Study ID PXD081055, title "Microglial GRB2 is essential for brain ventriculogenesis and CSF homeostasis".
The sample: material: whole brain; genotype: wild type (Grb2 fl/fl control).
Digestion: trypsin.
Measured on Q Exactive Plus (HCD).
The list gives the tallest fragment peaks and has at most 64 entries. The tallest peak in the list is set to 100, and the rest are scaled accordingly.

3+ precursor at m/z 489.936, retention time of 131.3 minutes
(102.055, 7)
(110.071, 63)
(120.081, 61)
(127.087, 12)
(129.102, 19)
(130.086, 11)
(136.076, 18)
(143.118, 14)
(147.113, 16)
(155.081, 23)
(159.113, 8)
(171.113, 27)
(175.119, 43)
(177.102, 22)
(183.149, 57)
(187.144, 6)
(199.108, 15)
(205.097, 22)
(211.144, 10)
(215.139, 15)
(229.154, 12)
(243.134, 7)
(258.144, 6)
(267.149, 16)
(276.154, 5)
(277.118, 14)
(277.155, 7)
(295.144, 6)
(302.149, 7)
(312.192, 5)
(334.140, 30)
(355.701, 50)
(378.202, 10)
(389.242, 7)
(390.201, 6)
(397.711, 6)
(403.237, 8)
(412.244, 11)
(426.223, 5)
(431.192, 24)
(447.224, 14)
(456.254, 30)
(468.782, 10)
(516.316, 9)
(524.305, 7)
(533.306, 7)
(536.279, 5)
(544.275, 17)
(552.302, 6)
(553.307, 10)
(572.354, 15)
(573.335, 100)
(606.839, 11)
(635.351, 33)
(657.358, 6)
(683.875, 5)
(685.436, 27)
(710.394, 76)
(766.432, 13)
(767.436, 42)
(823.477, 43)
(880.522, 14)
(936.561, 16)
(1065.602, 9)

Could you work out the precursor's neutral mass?
With 1.00728 as the proton mass, (m/z − 1.00728) × 3 = 1466.786 Da.

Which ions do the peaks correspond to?
y1 +R at 175.119 | y4 +LLD at 516.316 | y5 +G at 573.335 | y6 +H at 710.394 | y6++ at 355.701 | y7 +I at 823.477 | y7++ at 412.244 | y8 +I at 936.561 | y8++ at 468.782 | y9 +E at 1065.602 | y9++ at 533.306 | y10++ +F at 606.839 | y11++ +G at 635.351 | y12++ +P at 683.875 | y12+++ at 456.254 | b2 +TP at 199.108 | y9-H2O++ at 524.305 | a2 at 171.113 | int PG-CO at 127.087 | int PG at 155.081 | int GF-CO at 177.102 | int GF at 205.097 | int EI-CO at 215.139 | int EI at 243.134 | int FE at 277.118 | int PGF at 302.149 | int GFE at 334.140 | int FEI at 390.201 | int PGFE at 431.192 | int GFEI at 447.224 | int PGFEI at 544.275 | int PGFEII at 657.358 | imm(E) at 102.055 | imm(H) at 110.071 | imm(F) at 120.081

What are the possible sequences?
TPGFEIIHGLLDR - high, 99%